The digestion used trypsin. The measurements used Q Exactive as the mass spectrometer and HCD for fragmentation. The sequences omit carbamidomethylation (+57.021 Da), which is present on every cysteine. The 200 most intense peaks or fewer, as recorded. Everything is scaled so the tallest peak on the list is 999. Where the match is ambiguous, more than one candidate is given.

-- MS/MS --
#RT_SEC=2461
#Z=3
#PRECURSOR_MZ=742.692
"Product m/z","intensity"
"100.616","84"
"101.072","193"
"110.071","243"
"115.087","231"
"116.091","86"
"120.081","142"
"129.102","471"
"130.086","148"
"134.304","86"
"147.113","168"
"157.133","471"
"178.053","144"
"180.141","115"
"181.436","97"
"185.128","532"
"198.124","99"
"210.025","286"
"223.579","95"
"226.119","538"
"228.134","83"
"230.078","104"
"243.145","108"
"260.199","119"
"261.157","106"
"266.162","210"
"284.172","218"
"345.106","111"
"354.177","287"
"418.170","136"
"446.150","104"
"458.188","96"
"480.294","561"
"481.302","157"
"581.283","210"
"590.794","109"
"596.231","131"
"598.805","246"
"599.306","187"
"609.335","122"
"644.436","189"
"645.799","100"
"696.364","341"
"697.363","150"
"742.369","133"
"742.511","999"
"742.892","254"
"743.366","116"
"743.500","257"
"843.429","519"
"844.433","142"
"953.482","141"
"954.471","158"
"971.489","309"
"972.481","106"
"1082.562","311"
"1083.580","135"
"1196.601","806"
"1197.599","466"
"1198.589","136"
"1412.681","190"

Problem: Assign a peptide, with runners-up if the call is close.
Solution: LALNDDTASEPQQFSEPVHK (0.99)

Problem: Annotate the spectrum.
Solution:
m/z 147.11: y1+
m/z 284.17: y2+
m/z 480.29: y4+
m/z 609.34: y5+
m/z 696.36: y6+
m/z 843.43: y7+
m/z 971.49: y8+
m/z 1196.60: y10+
m/z 598.81: y10++
m/z 1412.68: y12+
m/z 185.13: b2+
m/z 129.10: y1-H2O+
m/z 130.09: y1-NH3+
m/z 266.16: y2-H2O+
m/z 953.48: y8-H2O+
m/z 954.47: y8-NH3+
m/z 157.13: a2+
m/z 198.12: internal PQ-CO
m/z 226.12: internal PQ
m/z 228.13: internal LN
m/z 230.08: internal ND
m/z 345.11: internal NDD
m/z 354.18: internal PQQ
m/z 446.15: internal NDDT
m/z 458.19: internal LNDD
m/z 101.07: imm(Q)
m/z 110.07: imm(H)
m/z 120.08: imm(F)
m/z 481.30: y4+ isotope
m/z 599.31: y10++ isotope
m/z 697.36: y6+ isotope
m/z 844.43: y7+ isotope
m/z 1197.60: y10+ isotope

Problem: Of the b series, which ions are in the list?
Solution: b2.